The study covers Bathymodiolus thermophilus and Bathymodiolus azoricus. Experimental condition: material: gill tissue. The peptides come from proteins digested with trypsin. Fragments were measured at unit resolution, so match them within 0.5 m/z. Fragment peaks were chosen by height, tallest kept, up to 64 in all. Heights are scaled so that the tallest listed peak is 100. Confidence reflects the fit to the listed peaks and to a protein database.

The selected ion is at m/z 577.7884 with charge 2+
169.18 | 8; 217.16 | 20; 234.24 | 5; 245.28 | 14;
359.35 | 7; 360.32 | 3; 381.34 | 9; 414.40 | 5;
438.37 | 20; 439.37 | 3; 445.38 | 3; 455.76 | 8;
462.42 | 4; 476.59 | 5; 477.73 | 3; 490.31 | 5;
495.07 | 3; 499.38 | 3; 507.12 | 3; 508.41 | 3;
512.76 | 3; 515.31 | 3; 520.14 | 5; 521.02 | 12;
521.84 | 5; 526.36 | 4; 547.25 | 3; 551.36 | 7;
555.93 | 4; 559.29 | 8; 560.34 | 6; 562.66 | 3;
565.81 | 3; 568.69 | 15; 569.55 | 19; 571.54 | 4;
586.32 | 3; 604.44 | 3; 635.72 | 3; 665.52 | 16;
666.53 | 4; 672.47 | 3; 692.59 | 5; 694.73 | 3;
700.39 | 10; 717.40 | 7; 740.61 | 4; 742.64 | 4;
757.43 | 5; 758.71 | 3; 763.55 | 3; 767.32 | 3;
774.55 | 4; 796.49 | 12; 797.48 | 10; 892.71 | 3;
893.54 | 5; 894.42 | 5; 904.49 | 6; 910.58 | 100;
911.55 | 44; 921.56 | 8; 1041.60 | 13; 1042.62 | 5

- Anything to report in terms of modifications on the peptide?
  No modification to report.

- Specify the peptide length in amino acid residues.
  A total of 10 residues.

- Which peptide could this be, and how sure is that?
  IMNMNIGFSK (prob. 0.99)

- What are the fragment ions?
  217.16 a2 or y2-NH3
234.24 y2
245.28 b2
359.35 b3
381.34 y3
438.37 y4
439.37 y4 isotope
455.76 y8^2+
462.42 a4
490.31 b4
551.36 y5
568.69 precursor-H2O^2+
586.32 b5-H2O
604.44 b5
665.52 y6
666.53 y6 isotope
700.39 b6-NH3
717.40 b6
757.43 b7-NH3
774.55 b7
796.49 y7
904.49 b8-NH3
910.58 y8
911.55 y8 isotope
921.56 b8
1041.60 y9
1042.62 y9 isotope

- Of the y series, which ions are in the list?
  y2, y3, y4, y5, y6, y7, y8 and y9.